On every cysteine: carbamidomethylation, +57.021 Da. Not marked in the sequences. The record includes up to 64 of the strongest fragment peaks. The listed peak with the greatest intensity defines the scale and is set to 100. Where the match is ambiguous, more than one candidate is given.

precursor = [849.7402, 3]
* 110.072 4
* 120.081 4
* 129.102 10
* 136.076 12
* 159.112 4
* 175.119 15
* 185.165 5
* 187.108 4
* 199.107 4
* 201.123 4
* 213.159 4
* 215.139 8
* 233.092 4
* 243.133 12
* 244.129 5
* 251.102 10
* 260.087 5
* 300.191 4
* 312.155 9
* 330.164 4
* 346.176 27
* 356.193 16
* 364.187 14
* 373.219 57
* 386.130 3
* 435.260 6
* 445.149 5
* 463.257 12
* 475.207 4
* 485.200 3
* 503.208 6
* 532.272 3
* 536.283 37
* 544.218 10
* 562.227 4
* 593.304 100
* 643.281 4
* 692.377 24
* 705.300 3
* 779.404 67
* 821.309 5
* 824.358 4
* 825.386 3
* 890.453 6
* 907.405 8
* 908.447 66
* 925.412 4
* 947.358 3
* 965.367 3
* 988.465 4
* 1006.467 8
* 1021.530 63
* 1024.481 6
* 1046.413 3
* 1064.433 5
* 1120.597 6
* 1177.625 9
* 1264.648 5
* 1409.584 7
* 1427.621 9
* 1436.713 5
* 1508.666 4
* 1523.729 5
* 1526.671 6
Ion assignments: 136.076 immonium Y | 159.112 int. VS-CO | 175.119 y1 | 185.165 int. IV-CO | 187.108 int. VS | 199.107 int. PT | 201.123 int. SI | 213.159 int. IV | 215.139 int. IE-CO | 233.092 b2-H2O | 243.133 int. IE | 244.129 int. VSG | 251.102 b2 | 260.087 int. SGD | 300.191 int. SIV | 312.155 int. IES-H2O | 330.164 int. IES | 346.176 b3-H2O | 356.193 y3-NH3 | 364.187 b3 | 373.219 y3 | 435.260 a4 | 463.257 b4 | 532.272 b5-H2O | 536.283 y4 | 593.304 y5 | 692.377 y6 | 779.404 y7 | 824.358 b8 | 907.405 b9-H2O | 908.447 y8 | 925.412 b9 | 1006.467 b10-H2O | 1021.530 y9 | 1024.481 b10 | 1120.597 y10 | 1177.625 y11 | 1264.648 y12 | 1409.584 b15-H2O | 1427.621 b15 | 1436.713 y14 | 1508.666 b16-H2O | 1523.729 y15 | 1526.671 b16
Sequence: YSIVSCGGTVSGDSGVIESVGYPTR
Estimated probability: 0.99
Close rivals: none
Modified residues: only the fixed ones
Calculated mass: 2546.1959 Da
Intensity explained: 88%
Protein: Cubilin (Cubn, Q9JLB4)
Position in protein: 2331-2355
Taxon: Mus musculus
Observed mass: 2546.199 Da
Order taken from the database: Y1-S2, S5-G8, G12-D13, P23-T24

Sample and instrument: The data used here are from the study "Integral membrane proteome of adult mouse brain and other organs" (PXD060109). Sample origin: Mus musculus. Experimental condition: genotype: wild type; material: kidney; extract: integral membrane fraction (carbonate-extracted); time: adult. The proteins underwent trypsin digestion.